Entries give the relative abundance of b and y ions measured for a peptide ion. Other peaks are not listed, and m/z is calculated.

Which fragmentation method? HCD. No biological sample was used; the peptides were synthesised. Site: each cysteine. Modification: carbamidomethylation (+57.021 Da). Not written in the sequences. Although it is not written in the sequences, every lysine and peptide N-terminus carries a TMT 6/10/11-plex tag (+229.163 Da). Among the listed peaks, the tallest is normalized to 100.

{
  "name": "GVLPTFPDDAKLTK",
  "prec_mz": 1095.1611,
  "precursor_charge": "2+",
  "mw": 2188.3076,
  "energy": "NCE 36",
  "masses": [287.192,376.276,386.260,477.323,499.344,590.407,697.445,844.513,845.993,902.535,907.527,1018.703,1056.593,1133.729,1171.620,1345.809,1492.878,1690.978,1804.062],
  "heights": [15,31,94,15,100,8,17,18,27,14,5,37,11,23,13,36,7,30,7],
  "label": ["b1","y1","b2","y2","b3","y3","b5","b6","y11(2+)","y12(2+)","b13(2+)","y5","b8","y6","b9","y8","y9","y11","y12"]
}

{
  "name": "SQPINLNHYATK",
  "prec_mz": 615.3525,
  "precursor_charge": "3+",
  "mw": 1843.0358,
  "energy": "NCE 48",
  "masses": [317.202,376.276,445.261,477.323,542.314,548.361,655.398,711.424,769.441,848.483,882.525,996.568],
  "heights": [24,24,100,22,8,35,16,15,27,2,5,6],
  "label": ["b1","y1","b2","y2","b3","y3","b4","y4","b5","y5","b6","b7"]
}

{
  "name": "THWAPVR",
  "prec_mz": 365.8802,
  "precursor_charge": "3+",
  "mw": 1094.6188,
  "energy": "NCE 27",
  "masses": [175.119,186.124,221.642,234.642,274.187,314.682,327.682,331.218,363.200,371.240,383.211,411.727,442.277,468.277,628.357,654.356,725.393],
  "heights": [22,13,1,11,4,3,36,15,24,100,2,1,59,96,20,3,2],
  "label": ["y1","y3(2+)","y4(2+)","b2(2+)","y2","y5(2+)","b3(2+)","b1","b4(2+)","y3","y6(2+)","b5(2+)","y4","b2","y5","b3","b4"]
}

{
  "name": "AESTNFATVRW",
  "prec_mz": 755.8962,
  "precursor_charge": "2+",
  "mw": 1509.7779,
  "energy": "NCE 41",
  "masses": [205.097,301.207,361.198,430.250,460.267,517.282,561.314,618.330,632.352,653.851,732.373,779.420,879.441,893.463,950.478,994.510,1051.526,1081.542,1150.594,1210.585],
  "heights": [4,40,12,44,8,26,5,28,6,4,100,5,30,4,19,4,8,10,9,5],
  "label": ["y1","b1","y2","b2","y3","b3","y4","b4","y5","b10(2+)","b5","y6","b6","y7","b7","y8","b8","y9","b9","y10"]
}

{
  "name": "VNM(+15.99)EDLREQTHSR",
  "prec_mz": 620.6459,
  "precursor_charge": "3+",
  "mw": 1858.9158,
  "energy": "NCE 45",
  "masses": [175.119,200.109,262.151,329.239,399.210,443.282,457.234,500.258,513.776,571.289,628.316,635.810,757.359,834.386],
  "heights": [91,4,24,46,16,38,9,17,100,5,30,4,39,7],
  "label": ["y1","y3(2+)","y2","b1","y3","b2","y7(2+)","y4","y8(2+)","y9(2+)","y5","y10(2+)","y6","b5"]
}

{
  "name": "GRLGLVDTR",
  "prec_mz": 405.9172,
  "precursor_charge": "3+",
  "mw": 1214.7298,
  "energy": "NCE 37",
  "masses": [175.119,222.150,276.167,287.192,307.203,363.745,391.194,413.279,470.793,490.262,603.346,613.398,660.367,726.482,773.452],
  "heights": [18,8,100,2,4,8,7,6,30,7,2,2,7,4,3],
  "label": ["y1","b2(2+)","y2","b1","b4(2+)","b5(2+)","y3","b6(2+)","b7(2+)","y4","y5","b4","y6","b5","y7"]
}

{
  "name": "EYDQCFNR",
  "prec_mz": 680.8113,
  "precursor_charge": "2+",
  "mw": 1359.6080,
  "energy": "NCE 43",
  "masses": [175.119,289.162,359.213,436.230,522.276,596.261,637.303,724.320,765.362,839.346,925.392,1002.410],
  "heights": [59,9,51,9,25,9,100,57,35,6,12,11],
  "label": ["y1","y2","b1","y3","b2","y4","b3","y5","b4","y6","b5","y7"]
}

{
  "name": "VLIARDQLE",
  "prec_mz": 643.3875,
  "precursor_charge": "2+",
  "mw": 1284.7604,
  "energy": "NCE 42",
  "masses": [148.060,261.145,329.239,391.776,442.323,449.290,504.230,513.319,555.407,569.861,626.444,660.331,731.368,844.452,897.572,957.536,1025.630],
  "heights": [14,10,66,11,91,46,2,16,100,3,49,8,21,26,16,67,2],
  "label": ["y1","y2","b1","b5(2+)","b2","b6(2+)","y4","b7(2+)","b3","b8(2+)","b4","y5","y6","y7","b6","y8","b7"]
}

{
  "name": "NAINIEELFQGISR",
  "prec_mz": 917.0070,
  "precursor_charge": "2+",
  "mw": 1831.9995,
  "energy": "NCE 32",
  "masses": [175.119,262.151,344.213,375.235,415.250,432.257,528.334,560.315,642.377,707.383,755.461,820.468,884.504,949.510,1013.547,1078.553,1126.631,1191.637,1273.699,1305.680,1401.758,1418.764,1458.779,1489.801,1571.863,1658.895],
  "heights": [35,13,73,3,100,21,91,15,60,21,41,46,48,39,57,45,36,28,20,79,13,40,8,34,5,9],
  "label": ["y1","y2","b1","y3","b2","y4","b3","y5","b4","y6","b5","y7","b6","y8","b7","y9","b8","y10","b9","y11","b10","y12","b11","y13","b12","b13"]
}

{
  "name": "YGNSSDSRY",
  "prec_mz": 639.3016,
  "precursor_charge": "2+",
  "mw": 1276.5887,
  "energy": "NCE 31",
  "masses": [182.081,338.182,393.234,425.214,450.255,540.241,548.765,564.298,627.273,651.330,714.305,738.362,828.348,853.389,885.370,940.421],
  "heights": [3,1,7,84,2,1,14,5,1,5,1,5,1,100,10,5],
  "label": ["y1","y2","b1","y3","b2","y4","b8(2+)","b3","y5","b4","y6","b5","y7","b6","y8","b7"]
}